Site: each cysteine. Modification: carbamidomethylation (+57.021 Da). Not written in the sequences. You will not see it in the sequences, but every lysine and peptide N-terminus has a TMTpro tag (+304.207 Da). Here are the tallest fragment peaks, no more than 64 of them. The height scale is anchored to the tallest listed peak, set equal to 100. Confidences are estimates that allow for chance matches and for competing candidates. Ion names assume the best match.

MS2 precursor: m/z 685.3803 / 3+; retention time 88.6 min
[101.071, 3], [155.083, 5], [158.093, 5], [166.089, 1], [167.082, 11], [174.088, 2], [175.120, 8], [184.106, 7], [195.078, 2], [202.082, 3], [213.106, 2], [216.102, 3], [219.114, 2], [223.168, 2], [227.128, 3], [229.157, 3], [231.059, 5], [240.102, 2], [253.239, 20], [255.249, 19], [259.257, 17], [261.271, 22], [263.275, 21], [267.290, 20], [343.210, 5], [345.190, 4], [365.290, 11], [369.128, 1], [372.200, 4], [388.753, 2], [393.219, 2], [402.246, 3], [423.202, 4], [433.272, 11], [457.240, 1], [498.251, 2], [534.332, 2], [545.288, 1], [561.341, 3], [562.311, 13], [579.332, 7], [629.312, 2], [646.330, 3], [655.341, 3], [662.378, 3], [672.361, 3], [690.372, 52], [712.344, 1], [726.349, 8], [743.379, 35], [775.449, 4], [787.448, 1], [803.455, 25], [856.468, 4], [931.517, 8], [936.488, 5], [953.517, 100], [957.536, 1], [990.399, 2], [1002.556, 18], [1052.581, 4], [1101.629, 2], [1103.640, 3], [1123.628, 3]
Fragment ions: y1 at 175.120; y6 at 646.330; y7 at 743.379; y7²⁺ at 372.200; y8 at 856.468; y9 at 953.517; y10 at 1052.581; y11 at 1123.628; b1 at 433.272; b2 at 562.311; b3 at 690.372; b4 at 803.455; b5 at 931.517; b6 at 1002.556; b7 at 1101.629; y1-NH3 at 158.093; y6-NH3 at 629.312; y7-NH3 at 726.349; y9-NH3 at 936.488; b2-NH3 at 545.288; b3-H2O at 672.361; a3 at 662.378; internal-NS-CO at 174.088; internal-NS at 202.082; immonium Q at 101.071
Peptide call: QEQIQAVPIPNSQAAR (secure, 99%)
Mods: only the fixed ones; Monoisotopic mass: 2053.1241 Da; Precursor mass error: -2.4 ppm; Cleavages seen: 11 of 15; Neutral mass: 2053.119 Da; Order taken from the database: N11-A15

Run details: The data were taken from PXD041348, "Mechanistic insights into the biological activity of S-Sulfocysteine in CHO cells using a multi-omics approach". The sample analysed here came from Cricetulus griseus. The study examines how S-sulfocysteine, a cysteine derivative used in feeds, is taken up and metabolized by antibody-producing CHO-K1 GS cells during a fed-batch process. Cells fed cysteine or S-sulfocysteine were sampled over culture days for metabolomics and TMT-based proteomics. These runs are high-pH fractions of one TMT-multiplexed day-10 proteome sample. The digesting enzyme was trypsin. Analysis was carried out on timsTOF Pro.